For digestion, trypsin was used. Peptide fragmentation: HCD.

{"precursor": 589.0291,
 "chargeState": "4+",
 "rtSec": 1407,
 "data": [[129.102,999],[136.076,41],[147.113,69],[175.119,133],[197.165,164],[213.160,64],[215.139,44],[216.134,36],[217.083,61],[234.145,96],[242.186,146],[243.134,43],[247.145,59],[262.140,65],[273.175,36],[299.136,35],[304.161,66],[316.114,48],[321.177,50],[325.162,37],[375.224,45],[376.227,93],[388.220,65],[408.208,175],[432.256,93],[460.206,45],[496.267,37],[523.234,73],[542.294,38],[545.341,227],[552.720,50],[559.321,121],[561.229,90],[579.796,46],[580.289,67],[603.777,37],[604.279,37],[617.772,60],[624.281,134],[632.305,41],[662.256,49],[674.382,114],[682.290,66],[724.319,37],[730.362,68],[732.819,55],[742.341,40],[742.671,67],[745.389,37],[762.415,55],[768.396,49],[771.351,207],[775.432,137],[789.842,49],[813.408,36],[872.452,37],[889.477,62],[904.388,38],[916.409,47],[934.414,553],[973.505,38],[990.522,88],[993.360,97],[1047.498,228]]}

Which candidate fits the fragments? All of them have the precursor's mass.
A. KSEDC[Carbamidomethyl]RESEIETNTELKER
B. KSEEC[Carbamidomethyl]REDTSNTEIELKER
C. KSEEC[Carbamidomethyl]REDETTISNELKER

A = KSEDC[Carbamidomethyl]RESEIETNTELKER.

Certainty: 99%
Interpreted peaks: 175.119 -> y1, 304.161 -> y2, 432.256 -> y3, 545.341 -> y4, 273.175 -> y4²⁺, 674.382 -> y5, 775.432 -> y6, 388.220 -> y6²⁺, 889.477 -> y7, 990.522 -> y8, 742.341 -> y18³⁺, 216.134 -> b2, 460.206 -> b4, 561.229 -> b9²⁺, 617.772 -> b10²⁺, 682.290 -> b11²⁺, 732.819 -> b12²⁺, 789.842 -> b13²⁺, 872.452 -> y7-NH3, 973.505 -> y8-NH3, 552.720 -> b9-NH3²⁺, 742.671 -> y18³⁺ isotope